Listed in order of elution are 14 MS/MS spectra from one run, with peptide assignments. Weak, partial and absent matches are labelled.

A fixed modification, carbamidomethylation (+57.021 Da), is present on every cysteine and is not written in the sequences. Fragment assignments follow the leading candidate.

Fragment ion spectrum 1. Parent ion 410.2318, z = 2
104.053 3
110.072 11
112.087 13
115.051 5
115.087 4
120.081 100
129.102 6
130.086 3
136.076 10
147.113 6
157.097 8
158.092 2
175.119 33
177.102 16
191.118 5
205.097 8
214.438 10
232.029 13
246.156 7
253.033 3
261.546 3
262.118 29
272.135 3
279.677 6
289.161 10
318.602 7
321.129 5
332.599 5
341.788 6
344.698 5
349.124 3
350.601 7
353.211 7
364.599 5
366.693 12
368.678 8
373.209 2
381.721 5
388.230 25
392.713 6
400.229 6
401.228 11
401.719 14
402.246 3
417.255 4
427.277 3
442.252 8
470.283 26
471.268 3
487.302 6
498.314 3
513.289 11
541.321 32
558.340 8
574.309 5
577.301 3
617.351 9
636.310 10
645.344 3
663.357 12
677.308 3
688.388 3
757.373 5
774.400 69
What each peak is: no ion series assigned
Likeliest peptide: unassigned

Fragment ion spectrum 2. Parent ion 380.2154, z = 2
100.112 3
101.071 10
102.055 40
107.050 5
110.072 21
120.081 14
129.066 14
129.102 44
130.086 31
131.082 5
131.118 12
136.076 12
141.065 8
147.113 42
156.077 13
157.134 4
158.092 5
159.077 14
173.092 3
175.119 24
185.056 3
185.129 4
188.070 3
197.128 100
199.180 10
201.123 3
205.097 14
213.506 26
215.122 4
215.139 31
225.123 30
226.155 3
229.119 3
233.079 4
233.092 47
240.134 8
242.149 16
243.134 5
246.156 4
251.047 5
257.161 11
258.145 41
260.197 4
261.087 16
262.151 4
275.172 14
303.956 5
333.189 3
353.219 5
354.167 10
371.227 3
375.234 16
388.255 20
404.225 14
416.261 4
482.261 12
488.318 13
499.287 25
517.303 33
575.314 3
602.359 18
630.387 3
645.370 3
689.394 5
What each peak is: 102.055: a1, 129.102: y1-18, 130.086: y1-17, 147.113: y1, 215.139: a2, 225.123: b2-18, 242.149: internal-ALG, 243.134: b2, 354.167: b3-18, 371.227: y4-17, 388.255: y4, 499.287: y5-18, 517.303: y5, 630.387: y6
Likeliest peptide: ELEALGK (0.35); EIEAIGK (0.35)
Mass alone cannot separate the I and L versions.

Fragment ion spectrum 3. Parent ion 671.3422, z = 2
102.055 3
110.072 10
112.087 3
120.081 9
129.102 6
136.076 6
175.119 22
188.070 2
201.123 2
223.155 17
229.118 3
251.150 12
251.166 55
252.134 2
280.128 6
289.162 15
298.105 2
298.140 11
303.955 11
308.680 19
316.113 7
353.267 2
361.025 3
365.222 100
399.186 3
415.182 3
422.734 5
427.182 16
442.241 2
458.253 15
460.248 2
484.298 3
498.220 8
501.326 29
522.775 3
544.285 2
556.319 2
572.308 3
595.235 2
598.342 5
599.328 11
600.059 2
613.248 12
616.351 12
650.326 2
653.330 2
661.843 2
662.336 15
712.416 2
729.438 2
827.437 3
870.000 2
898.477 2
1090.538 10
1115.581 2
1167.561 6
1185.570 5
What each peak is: no ion series assigned
Likeliest peptide: no peptide assigned

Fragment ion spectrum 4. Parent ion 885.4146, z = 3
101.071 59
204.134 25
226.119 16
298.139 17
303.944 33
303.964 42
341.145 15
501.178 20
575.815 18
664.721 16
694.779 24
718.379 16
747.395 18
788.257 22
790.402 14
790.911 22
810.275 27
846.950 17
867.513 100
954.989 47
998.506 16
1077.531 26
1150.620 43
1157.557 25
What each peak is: 101.071: immonium Q, 204.134: y2, 226.119: internal-PQ, 341.145: b3, 501.178: b4, 575.815: y11^2, 718.379: y14^2, 790.402: y16^2, 790.911: y16^2+i, 846.950: y17^2, 954.989: y19^2, 998.506: y20^2, 1077.531: y22^2, 1150.620: y11, 1157.557: y23^2
Likeliest peptide: DPQCSASSELSGPSTPLHTSSPVQGK (0.90)
Precursor error: -2.6 ppm
Protein match: Tensin-2 (Tns2, Q8CGB6)
Location: 895-920
Protein's organism: Mus musculus

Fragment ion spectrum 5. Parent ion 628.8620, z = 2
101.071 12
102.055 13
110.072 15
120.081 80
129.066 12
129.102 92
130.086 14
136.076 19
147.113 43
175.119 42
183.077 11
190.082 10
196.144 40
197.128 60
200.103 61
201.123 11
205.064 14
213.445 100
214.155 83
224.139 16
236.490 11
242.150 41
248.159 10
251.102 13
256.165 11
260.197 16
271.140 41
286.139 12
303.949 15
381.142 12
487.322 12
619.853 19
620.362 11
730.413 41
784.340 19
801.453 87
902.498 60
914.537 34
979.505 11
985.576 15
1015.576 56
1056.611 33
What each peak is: 101.071: a1, 129.102: y1-18, 130.086: y1-17, 147.113: y1, 214.155: a2, 224.139: b2-18, 242.150: b2, 260.197: y2, 487.322: y4, 619.853: p-18^2, 620.362: p-17^2, 730.413: y6, 801.453: y7, 902.498: y8, 979.505: b9-18, 1015.576: y9
Likeliest peptide: QIITAQDNIIK (0.99)
Precursor error: -3.3 ppm
Protein match: Structural maintenance of chromosomes protein 2 (Smc2, Q8CG48)
Location: 880-890
Protein's organism: Mus musculus

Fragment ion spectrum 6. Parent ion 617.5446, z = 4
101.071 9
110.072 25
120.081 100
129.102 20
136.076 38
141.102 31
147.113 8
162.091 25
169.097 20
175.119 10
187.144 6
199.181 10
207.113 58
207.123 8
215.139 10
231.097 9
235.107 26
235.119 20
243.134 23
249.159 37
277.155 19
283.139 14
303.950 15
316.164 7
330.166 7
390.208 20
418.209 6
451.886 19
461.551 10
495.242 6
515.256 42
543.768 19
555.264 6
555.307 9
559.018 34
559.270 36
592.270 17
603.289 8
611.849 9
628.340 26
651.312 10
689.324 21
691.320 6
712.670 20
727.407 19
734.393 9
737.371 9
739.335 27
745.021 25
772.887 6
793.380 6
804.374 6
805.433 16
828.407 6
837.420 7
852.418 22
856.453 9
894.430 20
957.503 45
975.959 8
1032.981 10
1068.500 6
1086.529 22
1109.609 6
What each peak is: 101.071: immonium Q, 110.072: immonium H, 120.081: immonium F, 136.076: immonium Y, 141.102: internal-PA-28, 169.097: internal-PA, 175.119: y1, 207.113: a2, 207.123: internal-HP-28, 235.107: b2, 235.119: internal-HP, 283.139: internal-PAN, 390.208: y3, 495.242: y8^2, 543.768: y9^2, 559.018: y19^4, 559.270: y19^4+i, 592.270: y5, 603.289: y10-18^2, 691.320: b12^2, 712.670: y18^3, 737.371: y12^2, 739.335: y6, 745.021: y19^3, 772.887: y13^2, 828.407: y14-17^2, 852.418: y7, 894.430: y15^2, 975.959: y16^2, 1032.981: y17^2, 1068.500: y18^2, 1086.529: y9
Likeliest peptide: FSPANYDQAHLHPHLFSDQSR (0.99)
Precursor error: +1.1 ppm
Protein match: Serine/threonine-protein kinase SIK3 (Sik3, Q6P4S6)
Location: 928-948
Protein's organism: Mus musculus

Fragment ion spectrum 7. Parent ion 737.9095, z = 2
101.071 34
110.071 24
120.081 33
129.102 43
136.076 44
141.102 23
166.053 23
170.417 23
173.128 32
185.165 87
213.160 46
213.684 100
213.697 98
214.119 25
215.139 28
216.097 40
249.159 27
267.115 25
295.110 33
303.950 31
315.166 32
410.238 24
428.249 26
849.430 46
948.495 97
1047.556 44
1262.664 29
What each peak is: 101.071: immonium Q, 129.102: y1-18, 185.165: a2, 213.160: b2, 315.166: internal-VSQ, 410.238: b4-18, 428.249: b4, 849.430: y8, 948.495: y9, 1047.556: y10, 1262.664: y12
Likeliest peptide: LVSQVVELSSQASK (0.90)
Precursor error: +0.4 ppm
Protein match: HAUS augmin-like complex subunit 8 (Haus8, Q99L00)
Location: 325-338
Protein's organism: Mus musculus

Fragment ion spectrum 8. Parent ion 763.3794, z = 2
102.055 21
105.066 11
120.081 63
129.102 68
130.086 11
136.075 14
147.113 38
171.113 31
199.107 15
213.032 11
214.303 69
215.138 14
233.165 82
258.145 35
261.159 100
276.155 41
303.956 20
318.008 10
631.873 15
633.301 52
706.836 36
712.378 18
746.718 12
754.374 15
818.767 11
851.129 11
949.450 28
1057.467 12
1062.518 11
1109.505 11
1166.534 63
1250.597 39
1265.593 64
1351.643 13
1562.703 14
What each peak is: no ion series assigned
Likeliest peptide: no peptide assigned

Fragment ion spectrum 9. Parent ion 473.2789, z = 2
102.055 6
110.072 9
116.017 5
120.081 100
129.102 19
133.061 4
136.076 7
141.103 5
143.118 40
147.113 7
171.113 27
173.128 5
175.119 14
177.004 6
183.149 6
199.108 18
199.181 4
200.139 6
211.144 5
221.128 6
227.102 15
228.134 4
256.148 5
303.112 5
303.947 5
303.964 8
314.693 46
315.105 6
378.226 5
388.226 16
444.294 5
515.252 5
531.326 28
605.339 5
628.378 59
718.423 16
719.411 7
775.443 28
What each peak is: no ion series assigned
Likeliest peptide: no peptide assigned

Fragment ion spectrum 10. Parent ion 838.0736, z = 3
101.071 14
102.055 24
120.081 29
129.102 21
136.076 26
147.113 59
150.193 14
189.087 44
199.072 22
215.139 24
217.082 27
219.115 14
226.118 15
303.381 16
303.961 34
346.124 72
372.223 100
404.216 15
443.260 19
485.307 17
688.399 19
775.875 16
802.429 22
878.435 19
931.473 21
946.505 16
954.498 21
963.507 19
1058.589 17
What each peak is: no ion series assigned
Likeliest peptide: unknown

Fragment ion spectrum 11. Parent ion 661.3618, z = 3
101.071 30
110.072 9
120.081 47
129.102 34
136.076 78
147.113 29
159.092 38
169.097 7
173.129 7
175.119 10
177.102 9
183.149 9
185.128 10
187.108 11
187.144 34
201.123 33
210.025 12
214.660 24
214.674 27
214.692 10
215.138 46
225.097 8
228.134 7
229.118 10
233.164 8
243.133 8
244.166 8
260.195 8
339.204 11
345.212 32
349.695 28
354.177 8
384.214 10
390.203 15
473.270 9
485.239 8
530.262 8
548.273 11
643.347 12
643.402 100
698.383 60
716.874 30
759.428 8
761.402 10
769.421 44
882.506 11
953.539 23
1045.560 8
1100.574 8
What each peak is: 101.071: immonium Q, 129.102: y1-18, 136.076: immonium Y, 147.113: y1, 187.144: a2, 215.138: b2, 228.134: y5-18^2, 339.204: internal-PLQ, 345.212: y3, 349.695: y7^2, 354.177: internal-APQG, 473.270: y5, 698.383: y7, 769.421: y8, 882.506: y9, 953.539: y10, 1100.574: b11
Likeliest peptide: TLYQGAGPLQAIAPQGAPTK (0.90)
Precursor error: +0.1 ppm
Protein match: Roquin-1 (Rc3h1, Q4VGL6)
Location: 886-905
Protein's organism: Mus musculus

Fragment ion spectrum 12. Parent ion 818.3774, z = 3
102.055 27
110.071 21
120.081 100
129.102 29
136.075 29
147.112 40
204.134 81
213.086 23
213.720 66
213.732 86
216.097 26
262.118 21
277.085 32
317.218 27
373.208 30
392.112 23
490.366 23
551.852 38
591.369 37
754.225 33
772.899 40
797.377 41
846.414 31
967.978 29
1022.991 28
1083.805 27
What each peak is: 102.055: immonium E, 110.071: immonium H, 120.081: immonium F, 129.102: y1-18, 147.112: y1, 204.134: y2, 213.086: b2-64, 277.085: b2, 317.218: y3, 392.112: b3, 772.899: y14^2, 846.414: y15^2, 1022.991: y18-17^2
Likeliest peptide: M[Oxidation]EDQELM[Oxidation]SPEHTLETVSFLGK (0.90)
Precursor error: -1.4 ppm
Protein match: Nestin (Nes, Q6P5H2)
Location: 616-636
Protein's organism: Mus musculus

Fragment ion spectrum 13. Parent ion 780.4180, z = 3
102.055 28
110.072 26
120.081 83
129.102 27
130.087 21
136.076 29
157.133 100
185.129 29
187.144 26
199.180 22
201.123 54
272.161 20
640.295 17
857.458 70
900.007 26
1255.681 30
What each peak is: 102.055: immonium E, 110.072: immonium H, 120.081: immonium F, 129.102: y1-18, 130.087: y1-17, 136.076: immonium Y, 157.133: a2, 185.129: b2, 201.123: internal-IS, 272.161: b3, 857.458: y7, 1255.681: y11
Likeliest peptide: AISYFEIFLPTSLPPELHHK (0.60)

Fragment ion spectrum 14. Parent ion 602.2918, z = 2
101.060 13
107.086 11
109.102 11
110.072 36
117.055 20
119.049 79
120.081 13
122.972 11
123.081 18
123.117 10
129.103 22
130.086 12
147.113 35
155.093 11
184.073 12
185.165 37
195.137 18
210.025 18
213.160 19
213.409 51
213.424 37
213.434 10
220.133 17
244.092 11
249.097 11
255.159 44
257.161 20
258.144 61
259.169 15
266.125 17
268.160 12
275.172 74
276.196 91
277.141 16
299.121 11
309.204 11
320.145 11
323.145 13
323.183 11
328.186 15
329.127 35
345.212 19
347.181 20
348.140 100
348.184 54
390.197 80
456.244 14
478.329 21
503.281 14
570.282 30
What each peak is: no ion series assigned
Likeliest peptide: unidentified

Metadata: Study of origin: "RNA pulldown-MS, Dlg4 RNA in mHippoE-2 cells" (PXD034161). Species of origin: Mus musculus. Sample details: strain: mHippoE-2; material: hippocampal cell line lysate; extract: RNA pulldown, streptavidin-agarose, biotin elution. The enzyme used for digestion was trypsin. Instrument: Q Exactive HF.